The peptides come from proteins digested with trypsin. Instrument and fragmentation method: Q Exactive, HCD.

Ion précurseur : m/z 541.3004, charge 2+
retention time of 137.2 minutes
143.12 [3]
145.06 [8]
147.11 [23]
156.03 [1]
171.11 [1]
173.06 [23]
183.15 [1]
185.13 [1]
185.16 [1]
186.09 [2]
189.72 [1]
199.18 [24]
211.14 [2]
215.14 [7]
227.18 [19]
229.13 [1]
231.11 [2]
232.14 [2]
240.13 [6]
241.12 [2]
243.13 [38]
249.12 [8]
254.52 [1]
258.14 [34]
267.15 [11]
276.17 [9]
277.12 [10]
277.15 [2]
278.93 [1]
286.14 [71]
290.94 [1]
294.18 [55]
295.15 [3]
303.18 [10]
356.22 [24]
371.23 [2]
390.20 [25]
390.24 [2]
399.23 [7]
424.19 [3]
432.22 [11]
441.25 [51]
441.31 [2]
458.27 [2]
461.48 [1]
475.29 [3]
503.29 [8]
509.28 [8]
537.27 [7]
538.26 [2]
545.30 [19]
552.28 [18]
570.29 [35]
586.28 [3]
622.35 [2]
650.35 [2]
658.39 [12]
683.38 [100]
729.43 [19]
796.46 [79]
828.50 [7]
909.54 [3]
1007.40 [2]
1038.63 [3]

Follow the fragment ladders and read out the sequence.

Taking the precursor at m/z 541.3004 with its charge of 2+, we get a neutral mass of 1080.586 Da.

y ions, from the C-terminus, starting at water plus a proton (19.018):
y1 147.11: +128.09 = K
y2 294.18: +147.07 = F
y3 441.25: +147.07 = F
y4 570.29: +129.04 = E
y5 683.38: +113.09 = L/I
y6 796.46: +113.08 = L/I
y7 909.54: +113.08 = L/I
Interval from the last y ion to the full peptide (MH+): 172.05 = a gap consistent with D + G

The b ladder begins at 1.007 (a proton) and is read from the N-terminus:
b2 173.06: +172.05 = a gap consistent with D + G
b3 286.14: +113.08 = L/I
b4 399.23: +113.09 = L/I

Result: <172.05>LLLEFFK, incomplete where a mass is shown. Leu and Ile weigh the same, so both are written L.

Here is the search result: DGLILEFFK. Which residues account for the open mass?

DG accounts for the 172.05 gap (calc. 172.048).
The whole peptide comes to 1080.586 Da, against 1080.586 measured.

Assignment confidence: 0.99
Assignments: 147.11 [y1 +K], 294.18 [y2 +F], 441.25 [y3 +F], 570.29 [y4 +E], 683.38 [y5 +L], 796.46 [y6 +I], 909.54 [y7 +L], 173.06 [b2 +DG], 286.14 [b3 +L], 399.23 [b4 +I], 276.17 [y2-H2O], 552.28 [y4-H2O], 145.06 [a2], 258.14 [a3], 371.23 [a4], 143.12 [GL-CO internal], 171.11 [GL internal], 199.18 [LI-CO internal], 215.14 [LE-CO internal], 227.18 [LI internal], 243.13 [LE internal], 249.12 [EF-CO internal], 277.12 [EF internal], 356.22 [ILE internal], 390.20 [LEF internal], 424.19 [EFF internal], 503.29 [ILEF internal], 537.27 [LEFF internal]